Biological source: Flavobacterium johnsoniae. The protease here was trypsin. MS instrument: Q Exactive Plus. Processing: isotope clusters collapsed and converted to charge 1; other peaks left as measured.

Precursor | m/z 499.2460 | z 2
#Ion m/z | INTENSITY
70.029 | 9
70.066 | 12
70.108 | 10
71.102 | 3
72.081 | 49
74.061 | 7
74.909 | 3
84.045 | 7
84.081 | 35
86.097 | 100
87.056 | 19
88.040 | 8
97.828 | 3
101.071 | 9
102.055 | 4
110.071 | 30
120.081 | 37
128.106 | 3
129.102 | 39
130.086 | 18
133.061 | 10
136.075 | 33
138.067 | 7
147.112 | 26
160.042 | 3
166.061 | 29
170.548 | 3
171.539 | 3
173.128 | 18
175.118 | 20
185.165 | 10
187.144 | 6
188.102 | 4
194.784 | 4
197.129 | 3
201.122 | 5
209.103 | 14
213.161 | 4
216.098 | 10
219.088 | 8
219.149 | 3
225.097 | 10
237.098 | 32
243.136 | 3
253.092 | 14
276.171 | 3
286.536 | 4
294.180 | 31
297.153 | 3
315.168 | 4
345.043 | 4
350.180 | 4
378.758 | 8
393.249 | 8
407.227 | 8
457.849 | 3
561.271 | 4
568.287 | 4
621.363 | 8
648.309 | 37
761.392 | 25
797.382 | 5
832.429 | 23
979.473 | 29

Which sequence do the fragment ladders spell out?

The precursor has m/z 499.2460 and charge 2+, which gives a neutral mass of 996.477 Da.

y ions read from the C-terminal end; the starting point is water plus a proton (19.018):
y1 175.118: +156.100 = R
y(n) 561.271: +386.153 = an open gap
y(n) 648.309: +87.038 = S
y(n) 761.392: +113.083 = L/I
y(n) 832.429: +71.037 = A
From the end of the y ladder to the whole peptide (MH+): 165.06 = H with the terminal +27.99

From the N-terminus, the b series, with one proton (1.007) as its origin:
b1 166.061: +165.054 = H with the terminal +27.99
b2 237.098: +71.037 = A
b3 350.180: +113.082 = L/I

These steps get as far as (+27.99)-HALS<386.153>R, leaving the gaps open. L is written for L/I.

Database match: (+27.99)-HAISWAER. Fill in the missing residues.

386.153 Da is WAE, whose residues add up to 386.159.
Total: 996.478 Da calculated, 996.477 Da from the precursor.

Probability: 85%
Explained peaks:
- immonium L/I, 86.10
- y_5, 648.31
- b_2, 237.10
- immonium H, 110.07
- b_1, 166.06
- y_6, 761.39
- y_7, 832.43
- y_1, 175.12
- a_2, 209.10
- b_2-H2O, 219.09
- a_1, 138.07
- immonium E-H2O, 84.05
- b_3, 350.18
- y_4, 561.27
- immonium E, 102.06